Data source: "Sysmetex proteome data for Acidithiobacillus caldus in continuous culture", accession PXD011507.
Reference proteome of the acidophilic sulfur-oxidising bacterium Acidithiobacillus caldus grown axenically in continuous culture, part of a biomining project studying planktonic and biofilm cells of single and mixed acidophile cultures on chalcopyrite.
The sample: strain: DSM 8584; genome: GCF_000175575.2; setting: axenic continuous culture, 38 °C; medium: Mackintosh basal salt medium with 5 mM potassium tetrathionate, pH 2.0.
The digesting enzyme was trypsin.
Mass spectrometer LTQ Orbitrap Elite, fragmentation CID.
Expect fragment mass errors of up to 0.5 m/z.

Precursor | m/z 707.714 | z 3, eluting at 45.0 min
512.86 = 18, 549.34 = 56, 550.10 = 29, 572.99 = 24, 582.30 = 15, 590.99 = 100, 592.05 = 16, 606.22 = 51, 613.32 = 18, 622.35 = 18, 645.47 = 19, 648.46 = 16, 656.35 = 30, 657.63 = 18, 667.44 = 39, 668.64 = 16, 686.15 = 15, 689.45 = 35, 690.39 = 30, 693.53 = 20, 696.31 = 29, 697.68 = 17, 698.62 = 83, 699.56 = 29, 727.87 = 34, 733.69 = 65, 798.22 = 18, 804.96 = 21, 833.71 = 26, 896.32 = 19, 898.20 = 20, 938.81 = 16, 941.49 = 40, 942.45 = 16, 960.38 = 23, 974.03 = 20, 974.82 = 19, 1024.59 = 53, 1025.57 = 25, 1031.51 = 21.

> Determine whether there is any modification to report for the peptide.
Negative.

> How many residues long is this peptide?
Its length is 20 residues.

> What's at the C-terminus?
R, arginine.

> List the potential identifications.
* LGREAEGLDRPPYPGPLGAR (high, 99%)

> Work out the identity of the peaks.
667.44 → y7
1024.59 → y10
512.86 → y10^2
590.99 → y11^2
648.46 → y12^2
733.69 → y14^2
798.22 → y15^2
833.71 → y16^2
898.20 → y17^2
656.35 → b6
941.49 → b9
549.34 → b10^2
727.87 → b13^2
804.96 → b15^2
938.81 → b18^2
974.03 → b19^2
942.45 → b9 M+1
1025.57 → y10 M+1